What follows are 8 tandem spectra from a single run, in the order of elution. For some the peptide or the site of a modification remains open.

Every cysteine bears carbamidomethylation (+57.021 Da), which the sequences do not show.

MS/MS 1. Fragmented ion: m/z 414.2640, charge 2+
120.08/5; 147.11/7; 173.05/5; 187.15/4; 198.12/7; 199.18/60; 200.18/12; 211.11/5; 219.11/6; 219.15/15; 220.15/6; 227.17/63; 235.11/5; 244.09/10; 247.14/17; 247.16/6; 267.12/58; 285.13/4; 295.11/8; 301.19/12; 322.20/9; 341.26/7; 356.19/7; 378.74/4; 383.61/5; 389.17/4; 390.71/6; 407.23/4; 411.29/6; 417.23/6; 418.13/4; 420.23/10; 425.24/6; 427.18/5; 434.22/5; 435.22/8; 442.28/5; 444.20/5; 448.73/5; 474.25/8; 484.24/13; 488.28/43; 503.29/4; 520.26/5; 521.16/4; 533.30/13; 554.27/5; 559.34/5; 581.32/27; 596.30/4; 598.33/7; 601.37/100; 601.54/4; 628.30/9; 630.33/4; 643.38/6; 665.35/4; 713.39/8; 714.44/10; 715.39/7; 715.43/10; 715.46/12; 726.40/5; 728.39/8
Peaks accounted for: nothing assigned
Peptide call: unassigned

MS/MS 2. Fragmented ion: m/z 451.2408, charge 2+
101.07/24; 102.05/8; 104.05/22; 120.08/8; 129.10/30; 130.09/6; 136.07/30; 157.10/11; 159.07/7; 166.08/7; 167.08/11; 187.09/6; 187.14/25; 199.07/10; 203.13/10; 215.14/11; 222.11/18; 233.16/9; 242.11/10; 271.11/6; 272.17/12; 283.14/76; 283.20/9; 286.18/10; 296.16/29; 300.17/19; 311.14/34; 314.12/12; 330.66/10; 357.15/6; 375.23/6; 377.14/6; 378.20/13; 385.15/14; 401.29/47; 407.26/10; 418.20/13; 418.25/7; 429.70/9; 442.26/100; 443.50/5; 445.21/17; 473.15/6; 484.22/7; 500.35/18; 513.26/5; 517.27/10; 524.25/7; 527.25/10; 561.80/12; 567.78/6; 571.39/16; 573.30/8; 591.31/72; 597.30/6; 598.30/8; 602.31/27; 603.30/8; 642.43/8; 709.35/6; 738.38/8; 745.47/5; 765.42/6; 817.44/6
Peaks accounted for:
y3 +ENR: 418.20
y4 +V: 517.27
b1 +(carb)-I: 157.10
b6-H2O: 709.35
a1: 129.10
imm(E): 102.05
Peptide call: (carb)-IDIVENR [25%]

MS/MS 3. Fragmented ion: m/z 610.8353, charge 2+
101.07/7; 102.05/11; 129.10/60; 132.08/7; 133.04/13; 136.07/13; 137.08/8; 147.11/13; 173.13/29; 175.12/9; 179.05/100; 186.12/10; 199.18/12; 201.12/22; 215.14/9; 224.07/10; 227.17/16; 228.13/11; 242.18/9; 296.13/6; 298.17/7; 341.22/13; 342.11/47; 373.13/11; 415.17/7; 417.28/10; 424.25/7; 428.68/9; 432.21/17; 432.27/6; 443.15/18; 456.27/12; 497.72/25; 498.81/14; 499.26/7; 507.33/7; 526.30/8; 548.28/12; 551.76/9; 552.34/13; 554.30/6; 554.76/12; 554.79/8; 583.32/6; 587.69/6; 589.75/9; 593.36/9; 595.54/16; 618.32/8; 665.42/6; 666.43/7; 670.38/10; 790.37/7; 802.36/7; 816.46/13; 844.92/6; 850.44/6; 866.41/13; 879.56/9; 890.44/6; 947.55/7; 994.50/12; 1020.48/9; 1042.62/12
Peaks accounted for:
y1 +C: 179.05
y2 +Y: 342.11
y3 +T: 443.15
y8: 866.41
y9 +K: 994.50
y10++ +L: 554.30
b2 +LL: 227.17
b7: 665.42
b9 +LT: 879.56
b10 +Y: 1042.62
a2: 199.18
internal PGGVL: 424.25
imm(C(cam)): 133.04
imm(Y): 136.07
Peptide call: LLKPGGVLTYC [99%]
Mass error: -6.1 ppm; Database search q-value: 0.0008; Protein: Guanidinoacetate N-methyltransferase (GAMT, Q14353); Stretches of unproven order: P4-V7

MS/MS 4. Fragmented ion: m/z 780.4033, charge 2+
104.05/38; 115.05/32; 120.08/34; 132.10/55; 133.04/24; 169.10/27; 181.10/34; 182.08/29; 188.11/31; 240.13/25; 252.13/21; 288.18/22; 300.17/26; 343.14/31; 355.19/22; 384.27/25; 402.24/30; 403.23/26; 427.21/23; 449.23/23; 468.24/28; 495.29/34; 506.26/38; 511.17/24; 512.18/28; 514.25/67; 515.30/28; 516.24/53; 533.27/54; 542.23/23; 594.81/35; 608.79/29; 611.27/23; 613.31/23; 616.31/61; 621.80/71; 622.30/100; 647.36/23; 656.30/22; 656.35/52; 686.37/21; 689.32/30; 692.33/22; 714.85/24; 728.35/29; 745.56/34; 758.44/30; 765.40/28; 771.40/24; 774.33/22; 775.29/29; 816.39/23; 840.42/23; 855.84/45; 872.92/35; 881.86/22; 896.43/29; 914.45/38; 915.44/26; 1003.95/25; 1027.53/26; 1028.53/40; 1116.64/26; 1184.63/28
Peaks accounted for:
y1 +L: 132.10
y4 +GNV: 402.24
y5 +M: 533.27
b5: 514.25
b7 +VD: 728.35
b9 +SV: 914.45
b10 +I: 1027.53
y5-NH3: 516.24
y10-H2O: 1028.53
b2-H2O: 169.10
b9-H2O: 896.43
precursor-H2O++: 771.40
imm(M): 104.05
Peptide call: VSPETVDSVIMGNVL [85%]
Mass error: +0.5 ppm; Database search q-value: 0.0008; Protein: 3-ketoacyl-CoA thiolase, mitochondrial (ACAA2, P42765); Stretches of unproven order: V1-T5, V6-D7, S8-V9, G12-V14

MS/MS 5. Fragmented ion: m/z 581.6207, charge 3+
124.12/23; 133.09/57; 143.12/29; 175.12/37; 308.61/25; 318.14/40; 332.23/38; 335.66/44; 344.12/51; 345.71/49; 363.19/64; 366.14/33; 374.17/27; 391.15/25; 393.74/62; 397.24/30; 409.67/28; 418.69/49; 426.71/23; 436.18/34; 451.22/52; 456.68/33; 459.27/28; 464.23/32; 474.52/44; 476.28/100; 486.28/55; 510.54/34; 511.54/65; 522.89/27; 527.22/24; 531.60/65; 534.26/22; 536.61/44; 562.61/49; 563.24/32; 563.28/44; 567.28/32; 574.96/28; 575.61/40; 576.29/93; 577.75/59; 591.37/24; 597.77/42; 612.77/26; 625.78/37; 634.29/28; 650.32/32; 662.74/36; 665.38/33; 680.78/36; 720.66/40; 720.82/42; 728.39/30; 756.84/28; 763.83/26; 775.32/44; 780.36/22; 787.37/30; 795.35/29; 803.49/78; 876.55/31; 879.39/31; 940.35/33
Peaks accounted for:
y1 +R: 175.12
y3 +TS: 363.19
y4 +L: 476.28
y6++ +TL: 345.71
y7 +L: 803.49
y11++: 650.32
y15+++: 562.61
b9: 940.35
y7-NH3++: 393.74
a2: 143.12
precursor-H2O+++: 575.61
Peptide call: GLGTDEESILTLLTSR, carrying a calcium ion in place of two protons (+37.947 Da) at an undetermined site [40%]

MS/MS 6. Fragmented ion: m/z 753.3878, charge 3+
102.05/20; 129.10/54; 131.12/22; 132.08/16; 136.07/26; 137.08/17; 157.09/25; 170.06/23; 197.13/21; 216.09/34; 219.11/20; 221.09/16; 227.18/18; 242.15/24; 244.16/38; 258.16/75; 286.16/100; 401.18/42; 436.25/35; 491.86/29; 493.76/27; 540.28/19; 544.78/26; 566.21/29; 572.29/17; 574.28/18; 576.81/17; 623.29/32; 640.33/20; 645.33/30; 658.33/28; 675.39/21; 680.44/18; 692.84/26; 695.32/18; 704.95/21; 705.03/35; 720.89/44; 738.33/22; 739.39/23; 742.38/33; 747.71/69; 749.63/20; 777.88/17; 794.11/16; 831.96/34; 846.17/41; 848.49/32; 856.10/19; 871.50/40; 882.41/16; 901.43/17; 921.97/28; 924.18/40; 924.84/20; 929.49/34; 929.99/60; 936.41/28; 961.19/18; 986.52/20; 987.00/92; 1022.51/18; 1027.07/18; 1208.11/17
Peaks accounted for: nothing assigned
Peptide call: no reliable match

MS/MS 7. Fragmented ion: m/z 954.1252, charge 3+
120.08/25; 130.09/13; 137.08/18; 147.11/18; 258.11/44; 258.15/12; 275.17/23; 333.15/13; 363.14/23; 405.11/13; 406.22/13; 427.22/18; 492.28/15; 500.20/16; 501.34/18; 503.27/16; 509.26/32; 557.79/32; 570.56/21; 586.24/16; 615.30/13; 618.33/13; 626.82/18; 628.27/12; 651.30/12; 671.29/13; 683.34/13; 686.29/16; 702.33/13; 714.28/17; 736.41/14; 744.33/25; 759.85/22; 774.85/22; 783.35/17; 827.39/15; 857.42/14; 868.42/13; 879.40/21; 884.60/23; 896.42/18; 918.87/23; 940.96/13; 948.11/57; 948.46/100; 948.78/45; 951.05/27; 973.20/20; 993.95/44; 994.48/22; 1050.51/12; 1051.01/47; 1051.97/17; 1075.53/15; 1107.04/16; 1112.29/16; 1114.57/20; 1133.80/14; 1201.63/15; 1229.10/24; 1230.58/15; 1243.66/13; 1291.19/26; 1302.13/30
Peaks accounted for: nothing assigned
Peptide call: no reliable match

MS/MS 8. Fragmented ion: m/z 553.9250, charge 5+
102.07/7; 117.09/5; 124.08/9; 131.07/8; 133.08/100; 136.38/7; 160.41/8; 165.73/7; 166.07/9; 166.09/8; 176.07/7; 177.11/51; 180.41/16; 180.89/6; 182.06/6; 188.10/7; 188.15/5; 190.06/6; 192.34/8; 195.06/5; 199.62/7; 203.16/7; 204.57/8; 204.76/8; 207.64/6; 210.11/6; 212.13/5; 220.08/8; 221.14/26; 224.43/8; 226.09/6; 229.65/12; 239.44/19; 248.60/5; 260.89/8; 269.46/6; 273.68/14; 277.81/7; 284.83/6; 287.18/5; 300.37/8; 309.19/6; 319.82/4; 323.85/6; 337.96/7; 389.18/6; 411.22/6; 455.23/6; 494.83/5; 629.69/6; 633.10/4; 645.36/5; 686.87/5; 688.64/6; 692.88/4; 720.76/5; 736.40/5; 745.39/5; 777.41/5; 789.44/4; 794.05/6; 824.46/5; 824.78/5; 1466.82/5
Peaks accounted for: nothing assigned
Peptide call: not identified

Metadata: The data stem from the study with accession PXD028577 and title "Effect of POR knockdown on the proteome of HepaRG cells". Sample source (organism): Homo sapiens. Sample details: strain: HepaRG; material: differentiated HepaRG cells. Protease for the digest: trypsin. The data come from 6550 iFunnel Q-TOF LC/MS.